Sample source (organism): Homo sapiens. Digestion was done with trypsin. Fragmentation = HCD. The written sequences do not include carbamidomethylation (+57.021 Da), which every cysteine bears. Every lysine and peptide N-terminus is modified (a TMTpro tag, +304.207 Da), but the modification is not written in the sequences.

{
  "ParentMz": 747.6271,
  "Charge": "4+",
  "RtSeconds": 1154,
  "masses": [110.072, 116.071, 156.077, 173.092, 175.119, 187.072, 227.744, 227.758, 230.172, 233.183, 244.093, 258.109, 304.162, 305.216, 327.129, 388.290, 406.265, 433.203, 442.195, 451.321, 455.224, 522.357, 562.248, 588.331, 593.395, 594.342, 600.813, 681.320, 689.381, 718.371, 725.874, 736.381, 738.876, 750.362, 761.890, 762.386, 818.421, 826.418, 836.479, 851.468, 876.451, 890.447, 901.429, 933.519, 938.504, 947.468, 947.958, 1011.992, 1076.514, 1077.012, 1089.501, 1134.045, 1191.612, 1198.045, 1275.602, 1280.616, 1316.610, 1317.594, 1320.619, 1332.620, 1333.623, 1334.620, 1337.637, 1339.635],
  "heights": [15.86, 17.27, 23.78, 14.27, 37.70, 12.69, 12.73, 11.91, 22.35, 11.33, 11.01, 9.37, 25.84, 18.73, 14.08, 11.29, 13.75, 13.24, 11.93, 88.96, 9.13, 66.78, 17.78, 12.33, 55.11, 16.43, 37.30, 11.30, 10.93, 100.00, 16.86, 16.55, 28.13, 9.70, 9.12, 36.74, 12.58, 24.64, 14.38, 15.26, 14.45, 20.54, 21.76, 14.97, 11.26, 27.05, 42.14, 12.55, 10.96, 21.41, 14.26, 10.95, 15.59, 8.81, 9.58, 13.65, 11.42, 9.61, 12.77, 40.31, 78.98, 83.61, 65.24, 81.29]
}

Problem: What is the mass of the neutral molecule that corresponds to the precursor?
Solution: 2986.479 Da, which is the difference m/z − 1.00728 multiplied by 4.

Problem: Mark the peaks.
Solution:
ion	m/z
y1	451.321
y2	522.357
y3	593.395
y6	836.479
b3	588.331
b4	689.381
b5	818.421
b6	947.468
b8^2+	600.813
b11^2+	762.386
b12^2+	826.418
b13^2+	890.447
b14^2+	947.958
b15^2+	1011.992
b16^2+	1076.514
b19^2+	1198.045
int. EGG	244.093
int. GEA	258.109
whole tag	305.216
b16^2+ M+1	1077.012

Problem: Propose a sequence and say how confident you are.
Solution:
  PGETEEPRPPEQQDQEGGEAAK	confident

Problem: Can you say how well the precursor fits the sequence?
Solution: The calculated m/z is 747.6264, so the error is +0.9 ppm.

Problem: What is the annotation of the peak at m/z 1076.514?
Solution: Ion b16^2+ is the peak at m/z 1076.514: the first 16 residues (PGETEEPRPPEQQDQE), charge 2+.

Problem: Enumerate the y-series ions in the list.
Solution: y1, y2, y3 and y6.